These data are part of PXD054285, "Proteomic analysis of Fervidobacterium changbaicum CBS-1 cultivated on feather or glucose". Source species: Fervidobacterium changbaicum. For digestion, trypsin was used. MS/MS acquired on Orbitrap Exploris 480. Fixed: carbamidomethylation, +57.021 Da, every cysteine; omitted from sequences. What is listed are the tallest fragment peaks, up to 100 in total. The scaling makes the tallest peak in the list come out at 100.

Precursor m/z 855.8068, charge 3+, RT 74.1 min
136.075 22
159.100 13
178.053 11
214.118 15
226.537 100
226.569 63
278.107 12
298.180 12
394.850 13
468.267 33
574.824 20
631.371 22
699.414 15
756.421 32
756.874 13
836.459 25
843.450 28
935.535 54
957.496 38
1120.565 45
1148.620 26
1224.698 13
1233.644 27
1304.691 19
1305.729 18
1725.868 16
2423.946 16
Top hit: IVQHSGTLVVNIALYNSGPVVEGAK
Estimated probability: 0.90
Other contenders: none in contention
Elemental formula: C115H189N31O35 | Intensity explained: 58% | Cleavages seen: 10 of 24 | Protein: Ig-like domain (Group 3) (CBS1_04245, A0ABX5QRR5) | Peptide ends: one end was not made by the enzyme | Stretches of unproven order: I1-L8, V10-N11, P19-K25
Ions assigned: [(699.414, "y7"), (756.421, "y8"), (843.450, "y9"), (957.496, "y10"), (1120.565, "y11"), (1233.644, "y12"), (1304.691, "y13"), (836.459, "b8"), (935.535, "b9"), (468.267, "b9(2+)"), (1148.620, "b11"), (574.824, "b11(2+)"), (631.371, "b12(2+)"), (214.118, "int(VN)"), (136.075, "immonium Y")]